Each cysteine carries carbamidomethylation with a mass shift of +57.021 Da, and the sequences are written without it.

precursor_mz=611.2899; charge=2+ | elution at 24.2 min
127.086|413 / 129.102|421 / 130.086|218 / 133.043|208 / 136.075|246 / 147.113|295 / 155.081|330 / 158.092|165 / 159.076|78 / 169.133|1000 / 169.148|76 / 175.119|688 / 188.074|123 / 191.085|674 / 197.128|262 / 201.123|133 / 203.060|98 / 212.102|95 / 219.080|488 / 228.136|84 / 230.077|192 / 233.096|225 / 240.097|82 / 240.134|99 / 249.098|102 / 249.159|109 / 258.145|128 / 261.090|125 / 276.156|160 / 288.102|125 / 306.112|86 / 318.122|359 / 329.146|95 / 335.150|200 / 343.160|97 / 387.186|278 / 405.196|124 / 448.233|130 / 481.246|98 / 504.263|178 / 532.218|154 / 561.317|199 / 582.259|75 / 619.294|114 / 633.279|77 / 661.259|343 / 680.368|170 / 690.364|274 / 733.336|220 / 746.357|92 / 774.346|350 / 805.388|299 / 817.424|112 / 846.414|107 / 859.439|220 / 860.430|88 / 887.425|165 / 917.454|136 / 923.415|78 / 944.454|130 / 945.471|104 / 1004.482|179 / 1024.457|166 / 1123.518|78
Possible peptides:
1. MERDELICR (confident)
Chemical formula: C48H84N16O17S2
Calculated monoisotopic mass: 1220.5642 Da
Mass error: +0.9 ppm
Intensity explained: 33%
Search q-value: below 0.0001
Species: Proteus mirabilis
Neutral mass: 1220.565 Da
Peak identities:
175.119: y(1)+
335.150: y(2)+
448.233: y(3)+
561.317: y(4)+
690.364: y(5)+
805.388: y(6)+
481.246: y(7)++
261.090: b(2)+
532.218: b(4)+
661.259: b(5)+
774.346: b(6)+
887.425: b(7)+
158.092: y(1)-NH3+
318.122: y(2)-NH3+
944.454: y(7)-NH3+
233.096: a(2)+
859.439: a(7)+
133.043: Imm-C(cam)

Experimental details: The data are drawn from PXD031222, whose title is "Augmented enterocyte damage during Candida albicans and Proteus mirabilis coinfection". Species in the dataset: Candida albicans and Proteus mirabilis HI4320. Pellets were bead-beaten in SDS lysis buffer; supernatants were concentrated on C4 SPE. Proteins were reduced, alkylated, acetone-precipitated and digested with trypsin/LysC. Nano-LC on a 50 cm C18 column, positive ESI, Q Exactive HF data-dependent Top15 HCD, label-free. Experimental condition: strain: HI4320; medium: KBM cell culture medium; treatment: none (unconditioned medium); time: 5 h. The enzyme used for digestion was trypsin. The data come from Q Exactive HF.